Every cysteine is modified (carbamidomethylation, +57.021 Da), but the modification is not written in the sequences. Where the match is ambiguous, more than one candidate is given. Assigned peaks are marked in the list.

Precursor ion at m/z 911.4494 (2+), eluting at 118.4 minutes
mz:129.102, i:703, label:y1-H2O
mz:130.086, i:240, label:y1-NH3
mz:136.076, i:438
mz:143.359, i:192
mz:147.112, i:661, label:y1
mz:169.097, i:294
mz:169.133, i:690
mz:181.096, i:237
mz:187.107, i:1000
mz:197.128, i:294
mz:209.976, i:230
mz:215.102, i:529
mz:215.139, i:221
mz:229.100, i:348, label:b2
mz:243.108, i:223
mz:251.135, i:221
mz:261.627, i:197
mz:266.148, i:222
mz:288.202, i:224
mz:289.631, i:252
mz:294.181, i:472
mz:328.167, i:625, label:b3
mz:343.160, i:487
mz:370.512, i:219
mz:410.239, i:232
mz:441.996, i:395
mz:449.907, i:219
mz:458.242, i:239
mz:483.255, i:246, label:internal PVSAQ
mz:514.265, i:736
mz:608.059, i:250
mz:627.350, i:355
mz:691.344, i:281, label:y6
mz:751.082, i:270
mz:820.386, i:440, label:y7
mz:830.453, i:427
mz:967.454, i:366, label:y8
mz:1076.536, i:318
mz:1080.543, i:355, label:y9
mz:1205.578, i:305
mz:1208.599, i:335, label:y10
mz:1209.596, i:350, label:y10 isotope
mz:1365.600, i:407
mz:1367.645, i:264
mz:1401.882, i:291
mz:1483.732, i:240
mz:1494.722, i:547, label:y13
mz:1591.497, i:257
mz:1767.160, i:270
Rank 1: MPVSAQQLFECGVLDK (99%)
Precursor mass error: +2.3 ppm | Bond coverage: 8 of 15 | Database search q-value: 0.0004 | Precursor neutral mass: 1820.884 Da

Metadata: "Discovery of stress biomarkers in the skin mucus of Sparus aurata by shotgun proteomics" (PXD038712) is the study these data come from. Source species: Sparus aurata. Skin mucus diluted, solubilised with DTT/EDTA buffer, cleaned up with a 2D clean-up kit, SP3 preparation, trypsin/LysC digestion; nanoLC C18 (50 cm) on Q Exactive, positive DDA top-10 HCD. Sample details: material: skin mucus; treatment: hypoxia. The proteins underwent trypsin digestion. Measurements were performed with Q Exactive as the instrument.